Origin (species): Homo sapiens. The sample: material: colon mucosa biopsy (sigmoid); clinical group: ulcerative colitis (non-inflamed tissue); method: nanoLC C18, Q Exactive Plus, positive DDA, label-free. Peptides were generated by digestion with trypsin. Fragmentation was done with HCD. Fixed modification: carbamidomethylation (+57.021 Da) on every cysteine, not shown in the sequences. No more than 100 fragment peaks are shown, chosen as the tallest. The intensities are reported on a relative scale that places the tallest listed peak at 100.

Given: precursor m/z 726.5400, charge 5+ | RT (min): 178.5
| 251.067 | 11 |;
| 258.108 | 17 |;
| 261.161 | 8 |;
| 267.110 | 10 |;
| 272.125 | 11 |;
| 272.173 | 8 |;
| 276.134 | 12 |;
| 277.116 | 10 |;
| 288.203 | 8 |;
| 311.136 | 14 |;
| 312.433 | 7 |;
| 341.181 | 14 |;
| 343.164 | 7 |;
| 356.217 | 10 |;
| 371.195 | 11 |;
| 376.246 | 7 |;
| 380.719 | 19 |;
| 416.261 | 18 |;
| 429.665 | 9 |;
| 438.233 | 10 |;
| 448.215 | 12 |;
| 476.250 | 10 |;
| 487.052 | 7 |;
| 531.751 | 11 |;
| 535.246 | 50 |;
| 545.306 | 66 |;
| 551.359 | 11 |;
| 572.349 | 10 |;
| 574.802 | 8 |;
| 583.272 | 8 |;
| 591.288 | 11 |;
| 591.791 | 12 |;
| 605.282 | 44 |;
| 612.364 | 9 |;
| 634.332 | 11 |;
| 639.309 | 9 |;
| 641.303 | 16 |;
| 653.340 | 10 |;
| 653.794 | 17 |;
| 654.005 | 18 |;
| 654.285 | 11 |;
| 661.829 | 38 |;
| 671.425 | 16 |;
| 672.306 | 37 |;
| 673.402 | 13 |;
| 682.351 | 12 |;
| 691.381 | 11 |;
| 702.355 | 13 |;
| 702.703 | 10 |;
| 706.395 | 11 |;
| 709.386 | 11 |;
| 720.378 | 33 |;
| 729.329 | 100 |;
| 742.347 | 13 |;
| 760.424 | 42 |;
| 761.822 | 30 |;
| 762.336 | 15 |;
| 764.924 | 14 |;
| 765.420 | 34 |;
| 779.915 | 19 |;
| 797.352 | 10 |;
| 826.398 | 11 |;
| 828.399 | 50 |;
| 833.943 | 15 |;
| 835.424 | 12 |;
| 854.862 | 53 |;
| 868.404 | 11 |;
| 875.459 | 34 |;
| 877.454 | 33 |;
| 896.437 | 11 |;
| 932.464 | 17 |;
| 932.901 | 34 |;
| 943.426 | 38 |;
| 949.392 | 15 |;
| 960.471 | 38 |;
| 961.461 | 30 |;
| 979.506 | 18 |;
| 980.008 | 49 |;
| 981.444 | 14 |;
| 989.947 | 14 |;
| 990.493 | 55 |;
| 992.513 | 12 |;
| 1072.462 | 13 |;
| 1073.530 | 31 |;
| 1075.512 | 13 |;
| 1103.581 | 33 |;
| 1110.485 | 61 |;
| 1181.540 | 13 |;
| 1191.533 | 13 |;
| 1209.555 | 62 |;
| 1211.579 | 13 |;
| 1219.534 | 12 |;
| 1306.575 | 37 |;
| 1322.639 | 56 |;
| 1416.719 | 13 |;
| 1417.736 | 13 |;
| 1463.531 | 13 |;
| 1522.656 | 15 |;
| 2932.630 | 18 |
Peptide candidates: {"FLNEHPGGEEVLLEQAGVDASESFEDVGHSSDAR via the M+1 peak": 0.90}
PTMs: none
Molecular formula: C154H231N43O59
Share of listed intensity explained: 47%
Source protein: Cytochrome b5 type B (CYB5B, O43169)
Residues: 55-88
Taxon: Homo sapiens
Fragment matches:
y7 729.329
b11 1209.555
b10 1110.485
b12 1322.639
y16²⁺ 854.862
y8 828.399
y5 535.246
b11²⁺ 605.282
y9 943.426
b18²⁺ 960.471
b12²⁺ 661.829
y12 1306.575
y6 672.306
y18²⁺ 932.901
y14²⁺ 761.822
internal EQ 258.108
y12²⁺ 653.794
b5 641.303
y14 1522.656
b9 981.444
b11-H2O 1191.533
b13-H2O 1417.736
y10 1072.462
y11 1219.534
y4 448.215
internal LEQ 371.195
y6-H2O 654.285
internal GVD 272.125
internal FE 277.116
y15²⁺ 797.352
internal LLE 356.217
internal EH 267.110
b2 261.161
internal AGVD 343.164